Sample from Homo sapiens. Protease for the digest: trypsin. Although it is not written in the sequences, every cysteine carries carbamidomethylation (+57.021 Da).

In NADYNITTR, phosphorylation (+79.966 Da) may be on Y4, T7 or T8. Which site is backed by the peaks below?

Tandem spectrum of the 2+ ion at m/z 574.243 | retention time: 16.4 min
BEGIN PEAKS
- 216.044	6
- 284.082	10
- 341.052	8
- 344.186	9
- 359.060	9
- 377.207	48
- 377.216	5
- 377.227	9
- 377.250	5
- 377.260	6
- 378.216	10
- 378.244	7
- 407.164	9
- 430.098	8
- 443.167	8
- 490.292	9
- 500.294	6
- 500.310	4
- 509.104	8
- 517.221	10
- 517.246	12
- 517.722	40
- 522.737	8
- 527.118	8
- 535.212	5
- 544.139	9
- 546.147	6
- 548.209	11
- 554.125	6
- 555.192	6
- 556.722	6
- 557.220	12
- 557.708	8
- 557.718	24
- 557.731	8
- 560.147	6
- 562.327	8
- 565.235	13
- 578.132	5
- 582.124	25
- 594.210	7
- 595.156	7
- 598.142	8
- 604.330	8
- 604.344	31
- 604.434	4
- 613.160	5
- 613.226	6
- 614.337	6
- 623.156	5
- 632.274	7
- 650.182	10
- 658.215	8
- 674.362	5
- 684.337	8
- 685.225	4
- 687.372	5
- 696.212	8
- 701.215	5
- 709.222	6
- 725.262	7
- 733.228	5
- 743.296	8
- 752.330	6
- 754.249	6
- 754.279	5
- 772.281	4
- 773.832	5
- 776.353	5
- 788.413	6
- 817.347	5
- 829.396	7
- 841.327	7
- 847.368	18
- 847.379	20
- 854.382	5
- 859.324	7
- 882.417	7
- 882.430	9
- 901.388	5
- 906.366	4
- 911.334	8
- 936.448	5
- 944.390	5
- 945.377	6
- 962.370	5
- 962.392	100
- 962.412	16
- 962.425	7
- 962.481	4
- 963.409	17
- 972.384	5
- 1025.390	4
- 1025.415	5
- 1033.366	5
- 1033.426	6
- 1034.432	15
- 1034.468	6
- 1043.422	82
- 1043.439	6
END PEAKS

ion(s): y4+ at 490.292, b4+ at 544.139 and y5+ at 604.344 | fits: Y4 | does not fit: T7. The fragment evidence, y4+ at 490.292, b4+ at 544.139 and y5+ at 604.344, agrees with Y4 but not with T8. Y4 bears the modification, and the peptide is NADY(+79.97)NITTR.

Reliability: 0.99
Peak annotations: 377.216 is y3+ | 490.292 is y4+ | 604.344 is y5+ | 847.368 is y6+ | 962.392 is y7+ | 1033.426 is y8+ | 517.221 is y8++ | 544.139 is b4+ | 944.390 is y7-H2O+ | 945.377 is y7-NH3+ | 284.082 is b3-NH3+ | 527.118 is b4-NH3+ | 754.249 is b6-NH3+ | 565.235 is parent-H2O++ | 430.098 is ADY(+79.97) internal